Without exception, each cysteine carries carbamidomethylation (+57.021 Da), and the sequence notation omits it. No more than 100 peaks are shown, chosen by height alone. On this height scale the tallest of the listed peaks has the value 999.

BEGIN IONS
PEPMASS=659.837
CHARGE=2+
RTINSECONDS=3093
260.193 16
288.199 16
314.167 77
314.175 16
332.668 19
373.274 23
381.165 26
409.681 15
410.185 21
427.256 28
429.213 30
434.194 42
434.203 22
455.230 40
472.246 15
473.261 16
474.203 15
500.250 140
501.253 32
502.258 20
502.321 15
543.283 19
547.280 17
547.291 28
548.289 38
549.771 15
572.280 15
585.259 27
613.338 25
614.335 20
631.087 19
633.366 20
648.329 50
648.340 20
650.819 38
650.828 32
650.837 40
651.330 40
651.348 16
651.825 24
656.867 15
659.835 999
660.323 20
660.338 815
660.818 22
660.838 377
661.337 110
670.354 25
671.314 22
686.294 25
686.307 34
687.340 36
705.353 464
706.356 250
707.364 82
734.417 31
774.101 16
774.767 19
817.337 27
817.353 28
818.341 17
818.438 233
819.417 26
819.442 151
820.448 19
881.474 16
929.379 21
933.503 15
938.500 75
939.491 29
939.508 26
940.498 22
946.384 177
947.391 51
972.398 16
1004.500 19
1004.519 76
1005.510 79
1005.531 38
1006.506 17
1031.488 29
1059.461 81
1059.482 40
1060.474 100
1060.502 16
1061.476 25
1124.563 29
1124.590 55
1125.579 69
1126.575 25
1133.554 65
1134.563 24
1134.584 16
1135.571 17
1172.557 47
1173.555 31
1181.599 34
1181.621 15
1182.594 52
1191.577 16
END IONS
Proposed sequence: HGWGFTMEILK
Conf.: 99%
PTMs: none
Monoisotopic mass: 1317.6540 Da
Order not shown by the fragments: none
Annotation:
260.193  y2
373.274  y3
502.321  y4
633.366  y5
734.417  y6
881.474  y7
938.500  y8
1124.590  y9
1181.599  y10
381.165  b3
585.259  b5
686.307  b6
817.353  b7
946.384  b8
1059.461  b9
1172.557  b10
650.828  p-H2O++
651.330  p-NH3++
659.835  p++
660.338  p++ isotope
660.838  p++ 2nd isotope
661.337  p++ 3rd isotope
939.508  y8 isotope
947.391  b8 isotope
1060.474  b9 isotope
1061.476  b9 2nd isotope
1173.555  b10 isotope

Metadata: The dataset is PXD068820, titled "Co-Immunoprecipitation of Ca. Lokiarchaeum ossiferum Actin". The sample was obtained from Candidatus Lokiarchaeum ossiferum. Sample details: material: formaldehyde-crosslinked cell lysate; treatment: IgG beads (control); extract: immunoprecipitation, on-bead digest. Protease for the digest: trypsin. Tandem mass spectra were obtained on timsTOF HT.